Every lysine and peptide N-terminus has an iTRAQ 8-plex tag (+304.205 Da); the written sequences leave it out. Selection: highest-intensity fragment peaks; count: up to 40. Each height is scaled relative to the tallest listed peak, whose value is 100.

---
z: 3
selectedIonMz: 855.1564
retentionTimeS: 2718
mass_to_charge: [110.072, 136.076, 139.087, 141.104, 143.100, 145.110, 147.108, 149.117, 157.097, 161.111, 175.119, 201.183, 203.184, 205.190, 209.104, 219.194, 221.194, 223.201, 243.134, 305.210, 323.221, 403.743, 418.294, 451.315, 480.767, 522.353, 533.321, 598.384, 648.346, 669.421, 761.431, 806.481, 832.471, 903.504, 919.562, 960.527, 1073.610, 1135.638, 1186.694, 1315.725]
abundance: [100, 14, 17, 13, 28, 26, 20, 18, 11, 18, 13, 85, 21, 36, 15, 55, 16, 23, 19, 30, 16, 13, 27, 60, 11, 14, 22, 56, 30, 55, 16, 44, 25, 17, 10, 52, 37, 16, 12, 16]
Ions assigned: {"451.32": "y_1 +K", "598.38": "y_2 +F", "669.42": "y_3 +A", "806.48": "y_4 +H", "403.74": "y_4²⁺", "919.56": "y_5 +L", "1135.64": "y_7 +SE", "418.29": "b_1 +I", "533.32": "b_2 +D", "648.35": "b_3 +D", "761.43": "b_4 +L", "832.47": "b_5 +A", "903.50": "b_6 +A", "960.53": "b_7 +G", "1073.61": "b_8 +L", "1186.69": "b_9 +L", "1315.73": "b_10 +E", "209.10": "internal HA", "243.13": "internal LE", "110.07": "imm H", "305.21": "intact tag"}
Call: IDDLAAGLLELSELHAFK, 99%
Modified residues: only the fixed ones
Monoisotopic mass: 2562.4519 Da
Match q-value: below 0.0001
Protein match: Hemoglobin, alpha embryonic 5 (A0A3Q1EWQ7)
Residues: 75-92
Order not shown by the fragments: S12-E13

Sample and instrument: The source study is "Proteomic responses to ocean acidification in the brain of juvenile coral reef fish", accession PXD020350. Source organism: Acanthochromis polyacanthus. Experimental condition: material: whole brain; time: juvenile, 5 weeks old; extract: protein, tryptic peptides, SCX fractionated; mixed channels: control and elevated CO2 (short-term, long-term, inter-generational) for sensitive and tolerant parental phenotypes. The protease used was trypsin. Measurements were performed with Q Exactive HF as the instrument.